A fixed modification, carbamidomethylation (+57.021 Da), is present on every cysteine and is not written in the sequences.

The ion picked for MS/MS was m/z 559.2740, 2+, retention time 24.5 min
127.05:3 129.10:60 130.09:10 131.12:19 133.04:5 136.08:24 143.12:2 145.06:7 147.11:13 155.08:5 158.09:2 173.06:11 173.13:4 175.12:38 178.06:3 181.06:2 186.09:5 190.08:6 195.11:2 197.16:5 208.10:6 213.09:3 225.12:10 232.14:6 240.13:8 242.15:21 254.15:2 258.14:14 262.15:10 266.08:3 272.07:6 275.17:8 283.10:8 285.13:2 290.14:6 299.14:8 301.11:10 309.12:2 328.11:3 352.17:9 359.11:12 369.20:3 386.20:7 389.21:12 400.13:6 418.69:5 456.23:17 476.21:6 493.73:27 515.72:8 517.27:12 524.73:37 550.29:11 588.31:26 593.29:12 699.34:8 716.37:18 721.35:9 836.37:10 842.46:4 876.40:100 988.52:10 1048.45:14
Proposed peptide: IQCQAQVDR [0.99]
Mods: only the fixed ones; Formula: C44H76N16O16S; Calculated mass: 1116.5346 Da; Source protein: Glycogen phosphorylase, brain form (Pygb, Q8CI94); Protein positions: 782-790; Taxon: Mus musculus; Precursor neutral mass: 1116.533 Da; Cleavage: one end was not made by the enzyme; Order not fixed by the main ion series: I1-Q2
Fragment matches:
y7	876.40
y1	175.12
y8-H2O++	493.73
y5	588.31
b2	242.15
y6	716.37
y4	517.27
y3	389.21
b2-NH3	225.12
y6-NH3	699.34
y2	290.14
C(cam) immonium	133.04
y1-NH3	158.09

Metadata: Species: Mus musculus. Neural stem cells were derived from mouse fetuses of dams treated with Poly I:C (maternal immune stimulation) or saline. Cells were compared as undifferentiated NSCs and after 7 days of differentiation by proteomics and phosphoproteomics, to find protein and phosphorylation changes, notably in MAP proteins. Recorded for this sample: material: neural stem cell line from fetal forebrain. Protein cleavage by trypsin. Recorded on Q Exactive.